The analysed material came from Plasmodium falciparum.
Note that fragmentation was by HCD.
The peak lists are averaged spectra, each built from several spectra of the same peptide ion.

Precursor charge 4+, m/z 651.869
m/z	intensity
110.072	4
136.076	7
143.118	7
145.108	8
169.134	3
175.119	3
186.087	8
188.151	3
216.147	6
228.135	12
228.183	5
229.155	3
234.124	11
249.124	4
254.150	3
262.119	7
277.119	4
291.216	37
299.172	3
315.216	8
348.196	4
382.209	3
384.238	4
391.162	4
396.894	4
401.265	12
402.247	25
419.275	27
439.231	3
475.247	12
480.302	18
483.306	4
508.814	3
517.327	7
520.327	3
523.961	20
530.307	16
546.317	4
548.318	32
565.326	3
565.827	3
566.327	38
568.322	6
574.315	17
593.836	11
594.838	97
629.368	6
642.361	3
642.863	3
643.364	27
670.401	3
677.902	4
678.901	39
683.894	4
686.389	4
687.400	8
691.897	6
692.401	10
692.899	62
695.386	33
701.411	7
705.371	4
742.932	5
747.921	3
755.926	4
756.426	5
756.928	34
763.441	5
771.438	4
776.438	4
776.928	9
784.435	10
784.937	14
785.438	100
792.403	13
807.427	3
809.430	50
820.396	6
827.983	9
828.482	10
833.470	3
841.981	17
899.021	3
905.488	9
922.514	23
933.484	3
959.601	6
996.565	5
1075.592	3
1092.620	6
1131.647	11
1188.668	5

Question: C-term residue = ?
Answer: It is lysine (K).

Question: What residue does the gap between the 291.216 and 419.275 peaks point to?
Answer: It works out to 128.059, which fits glutamine (Q) (residue mass 128.059).

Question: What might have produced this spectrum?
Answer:
#1 (+144.10)-AVC(+57.02)VLK(+144.10)GDGPVQGIINFEQK(+144.10)	0.99

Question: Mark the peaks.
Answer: y(1) at 291.216, y(2) at 419.275, y(3) at 548.318, y(4) at 695.386, y(4)^2 at 348.196, y(5) at 809.430, y(6) at 922.514, y(8) at 1092.620, b(1) at 216.147, b(2) at 315.216, b(3) at 475.247, b(4) at 574.315, b(5) at 687.400, b(6) at 959.601, b(6)^2 at 480.302, b(7)^2 at 508.814, b(8) at 1131.647, b(8)^2 at 566.327, b(9) at 1188.668, b(9)^2 at 594.838, b(10)^2 at 643.364, b(11)^2 at 692.899, b(12)^2 at 756.928, b(13)^2 at 785.438, b(14)^2 at 841.981, y(2)-H2O at 401.265, y(2)-NH3 at 402.247, y(3)-H2O at 530.307, y(5)-NH3 at 792.403, y(6)-NH3 at 905.488, y(8)-NH3 at 1075.592, b(11)-H2O^2 at 683.894, b(12)-H2O^2 at 747.921, b(13)-H2O^2 at 776.438, b(13)-NH3^2 at 776.928, b(14)-NH3^2 at 833.470, a(1) at 188.151, a(4) at 546.317, internal QG at 186.087, internal VQ at 228.135, internal NF-CO at 234.124, internal FE-CO at 249.124, internal GPV at 254.150, internal NF at 262.119, internal FE at 277.119, internal QGI at 299.172, internal GPVQ at 382.209, internal NFE at 391.162, cleaved tag at 145.108

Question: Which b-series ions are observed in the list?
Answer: b1, b2, b3, b4, b5, b6, b7, b8, b9, b10, b11, b12, b13 and b14.

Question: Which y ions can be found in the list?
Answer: y1, y2, y3, y4, y5, y6 and y8.